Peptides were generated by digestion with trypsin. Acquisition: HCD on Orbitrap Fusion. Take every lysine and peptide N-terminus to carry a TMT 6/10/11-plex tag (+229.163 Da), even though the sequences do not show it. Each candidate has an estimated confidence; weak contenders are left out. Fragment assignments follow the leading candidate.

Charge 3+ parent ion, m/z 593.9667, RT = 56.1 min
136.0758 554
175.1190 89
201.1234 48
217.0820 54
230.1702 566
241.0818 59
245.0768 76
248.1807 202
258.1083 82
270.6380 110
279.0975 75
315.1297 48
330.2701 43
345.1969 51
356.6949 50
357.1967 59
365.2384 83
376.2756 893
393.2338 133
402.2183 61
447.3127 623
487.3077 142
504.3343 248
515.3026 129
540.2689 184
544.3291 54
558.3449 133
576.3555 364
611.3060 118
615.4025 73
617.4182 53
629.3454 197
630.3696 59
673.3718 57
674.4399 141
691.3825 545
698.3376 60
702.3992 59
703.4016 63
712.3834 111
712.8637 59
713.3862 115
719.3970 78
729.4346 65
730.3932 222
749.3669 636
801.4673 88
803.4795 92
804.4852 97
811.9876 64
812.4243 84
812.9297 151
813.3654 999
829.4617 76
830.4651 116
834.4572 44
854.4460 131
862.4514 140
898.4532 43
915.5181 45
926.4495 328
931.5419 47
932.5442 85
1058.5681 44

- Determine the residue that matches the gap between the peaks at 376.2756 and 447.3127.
  The spacing comes out at 71.0371. That corresponds to alanine (A), residue mass 71.0371.

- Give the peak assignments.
  376.2756	y1
447.3127	y2
576.3555	y3
691.3825	y4
854.4460	y5
393.2338	b1
540.2689	b2
611.3060	b3
698.3376	b4
813.3654	b5
926.4495	b6
558.3449	y3-H2O
673.3718	y4-H2O
749.3669	b5-CH4SO
862.4514	b6-CH4SO
365.2384	a1
898.4532	a6
217.0820	int DE-CO
245.0768	int DE
279.0975	int YD
136.0758	Y immonium
230.1702	whole tag

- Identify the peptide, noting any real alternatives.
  {"YM(ox)ASDLYDEAK": "very high"}